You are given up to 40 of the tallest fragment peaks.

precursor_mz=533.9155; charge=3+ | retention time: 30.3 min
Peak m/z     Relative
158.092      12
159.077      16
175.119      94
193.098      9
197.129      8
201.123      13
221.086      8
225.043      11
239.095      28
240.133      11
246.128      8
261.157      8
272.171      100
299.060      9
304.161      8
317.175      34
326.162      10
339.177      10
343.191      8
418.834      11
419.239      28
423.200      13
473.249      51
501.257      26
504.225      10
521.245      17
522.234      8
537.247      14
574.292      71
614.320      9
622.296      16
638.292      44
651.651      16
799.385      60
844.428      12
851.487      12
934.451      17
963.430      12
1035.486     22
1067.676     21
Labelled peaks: 158.092 -> y1-NH3, 159.077 -> b2, 175.119 -> y1, 423.200 -> y3, 473.249 -> y4-CH4SO, 501.257 -> b4, 537.247 -> y4, 574.292 -> y5-CH4SO, 638.292 -> y5, 799.385 -> b8, 1035.486 -> y10-CH4SO
Top candidate: TGWRPGSGYTNTM(+15.99)R (very high, 99%)
Formula: C67H102N22O22S
Calculated monoisotopic mass: 1598.7260 Da
Share of listed intensity explained: 47%
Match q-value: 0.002
Neutral mass: 1598.725 Da
Stretches of unproven order: T1-G2, W3-R4, P5-G8, T12-M13

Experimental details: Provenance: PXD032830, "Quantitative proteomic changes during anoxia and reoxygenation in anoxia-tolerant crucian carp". Sample details: organism: Carassius carassius. Digestion of the proteins employed trypsin. The instrument was Q Exactive.